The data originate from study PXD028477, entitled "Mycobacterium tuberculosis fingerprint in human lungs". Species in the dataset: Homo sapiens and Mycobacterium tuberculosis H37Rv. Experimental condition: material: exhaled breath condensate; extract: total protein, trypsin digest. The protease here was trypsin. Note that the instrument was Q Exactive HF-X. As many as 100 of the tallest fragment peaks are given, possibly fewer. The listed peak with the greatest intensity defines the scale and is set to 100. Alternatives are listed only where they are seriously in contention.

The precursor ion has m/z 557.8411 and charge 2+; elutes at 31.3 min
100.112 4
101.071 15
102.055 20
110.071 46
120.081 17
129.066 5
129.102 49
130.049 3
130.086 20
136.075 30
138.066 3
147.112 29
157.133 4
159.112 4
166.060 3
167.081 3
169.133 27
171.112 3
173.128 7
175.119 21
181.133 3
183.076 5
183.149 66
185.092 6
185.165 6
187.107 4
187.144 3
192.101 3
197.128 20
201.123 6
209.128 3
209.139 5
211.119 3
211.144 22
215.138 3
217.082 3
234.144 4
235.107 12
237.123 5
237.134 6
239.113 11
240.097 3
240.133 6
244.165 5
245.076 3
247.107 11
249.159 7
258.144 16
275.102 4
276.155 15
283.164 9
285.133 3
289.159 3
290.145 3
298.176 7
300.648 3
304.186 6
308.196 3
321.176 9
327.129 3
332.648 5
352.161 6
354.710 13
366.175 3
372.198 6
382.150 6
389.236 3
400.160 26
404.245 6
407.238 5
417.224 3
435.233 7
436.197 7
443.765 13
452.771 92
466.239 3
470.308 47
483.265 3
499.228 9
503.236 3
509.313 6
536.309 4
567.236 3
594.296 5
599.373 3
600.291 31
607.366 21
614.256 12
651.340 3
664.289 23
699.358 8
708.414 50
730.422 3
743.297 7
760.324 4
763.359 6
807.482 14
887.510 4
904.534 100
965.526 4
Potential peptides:
* PLPVTHPVVR (prob. 0.99)
PTMs: none | Precursor mass error: +1.6 ppm | Intensity explained: 51% | Bond coverage: 7 of 9 | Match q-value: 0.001 | Protein match: Alpha-2-macroglobulin (A2M, Q7SIH1) | Measured neutral mass: 1113.668 Da | Specificity: one end was not made by the enzyme
Fragment matches:
904.534 → y_8
452.771 → y_8(2+)
183.149 → a_2
708.414 → y_6
470.308 → y_4
110.071 → Imm-H
169.133 → int PV-CO
211.144 → b_2
607.366 → y_5
175.119 → y_1
197.128 → int PV
807.482 → y_7
443.765 → y_8-H2O(2+)
354.710 → y_6(2+)
239.113 → int TH
298.176 → int PVT
435.233 → int PVTH
173.128 → int VT-CO
509.313 → y_9(2+)
201.123 → int VT
404.245 → y_7(2+)
304.186 → y_5(2+)
887.510 → y_8-NH3
211.119 → int TH-CO
308.196 → b_3